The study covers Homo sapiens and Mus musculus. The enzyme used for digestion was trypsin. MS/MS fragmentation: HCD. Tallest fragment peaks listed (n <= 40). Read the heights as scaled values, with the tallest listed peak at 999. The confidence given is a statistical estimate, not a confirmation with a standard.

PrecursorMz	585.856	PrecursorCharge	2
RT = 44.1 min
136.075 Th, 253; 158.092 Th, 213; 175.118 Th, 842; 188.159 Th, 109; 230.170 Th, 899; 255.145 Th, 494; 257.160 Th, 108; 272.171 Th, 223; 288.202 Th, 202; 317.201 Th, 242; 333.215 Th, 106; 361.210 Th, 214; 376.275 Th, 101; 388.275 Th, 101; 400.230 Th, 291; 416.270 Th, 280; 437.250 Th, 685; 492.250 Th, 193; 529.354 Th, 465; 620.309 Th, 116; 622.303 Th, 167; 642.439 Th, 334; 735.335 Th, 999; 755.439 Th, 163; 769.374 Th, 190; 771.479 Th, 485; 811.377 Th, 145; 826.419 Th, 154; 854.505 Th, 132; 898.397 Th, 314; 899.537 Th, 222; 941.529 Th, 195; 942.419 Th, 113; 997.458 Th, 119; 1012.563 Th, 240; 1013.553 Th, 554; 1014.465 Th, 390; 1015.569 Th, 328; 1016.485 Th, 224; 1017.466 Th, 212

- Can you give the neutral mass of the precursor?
  1169.697 Da, i.e. (m/z − 1.00728) × 2.

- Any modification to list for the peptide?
  Yes. The peptide carries the following: a TMT 6/10/11-plex tag on the N-terminus.

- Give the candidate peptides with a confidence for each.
  1) [TMT6plex]-SVLLEQPR [high]

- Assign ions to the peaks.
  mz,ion
230.17,tag ion
175.12,y1
255.15,y2-17
771.48,b5
529.35,b3
642.44,b4
400.23,y3
416.27,b2
317.20,b1
272.17,y2
899.54,b6
158.09,y1-17
755.44,y6
854.51,y7
388.28,a2

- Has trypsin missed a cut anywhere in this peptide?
  Missed cleavages: none.

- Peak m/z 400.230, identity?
  That peak, m/z 400.230, is y3: the last 3 residues (QPR), charge 1+.